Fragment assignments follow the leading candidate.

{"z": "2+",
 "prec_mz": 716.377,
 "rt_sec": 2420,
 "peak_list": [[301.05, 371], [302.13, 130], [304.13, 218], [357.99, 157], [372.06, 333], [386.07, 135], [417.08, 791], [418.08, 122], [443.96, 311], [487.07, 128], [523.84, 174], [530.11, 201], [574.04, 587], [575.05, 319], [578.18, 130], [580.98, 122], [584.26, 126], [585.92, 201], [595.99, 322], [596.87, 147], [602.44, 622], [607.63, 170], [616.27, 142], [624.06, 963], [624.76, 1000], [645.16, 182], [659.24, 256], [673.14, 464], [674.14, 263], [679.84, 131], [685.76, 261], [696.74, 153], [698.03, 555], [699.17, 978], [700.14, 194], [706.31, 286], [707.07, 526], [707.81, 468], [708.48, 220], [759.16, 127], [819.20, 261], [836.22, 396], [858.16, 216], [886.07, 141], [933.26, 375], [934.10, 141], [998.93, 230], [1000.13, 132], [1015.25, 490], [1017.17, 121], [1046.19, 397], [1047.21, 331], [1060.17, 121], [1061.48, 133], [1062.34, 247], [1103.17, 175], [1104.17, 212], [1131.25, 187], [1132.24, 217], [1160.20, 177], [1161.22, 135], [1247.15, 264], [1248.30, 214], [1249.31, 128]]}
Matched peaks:
  301.05 y3 +PGK
  372.06 y4 +A
  487.07 y5 +D
  574.04 y6 +S
  673.14 y7 +V
  836.22 y8 +Y
  1046.19 y10 +PI
  523.84 y10^2
  1160.20 y12 +GG
  624.06 y13^2 +S
  386.07 b5
  595.99 b7 +PI
  759.16 b8 +Y
  858.16 b9 +V
  1060.17 b11 +SD
  1131.25 b12 +A
  819.20 y8-NH3
  578.18 b7-H2O
  357.99 a5
  707.07 parent-H2O^2
  596.87 b7 isotope
  674.14 y7 isotope
  1047.21 y10 isotope
  1161.22 y12 isotope
Best hit: AISGGPIYVSDAPGK
Confidence: confident
Chemical formula: C64H102N16O21; Theoretical neutral mass: 1430.7405 Da; Intensity explained: 38%; Observed mass: 1430.739 Da

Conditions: Digestion protease: trypsin. Precursors were fragmented using CID. Expect fragment mass errors of up to 0.5 m/z.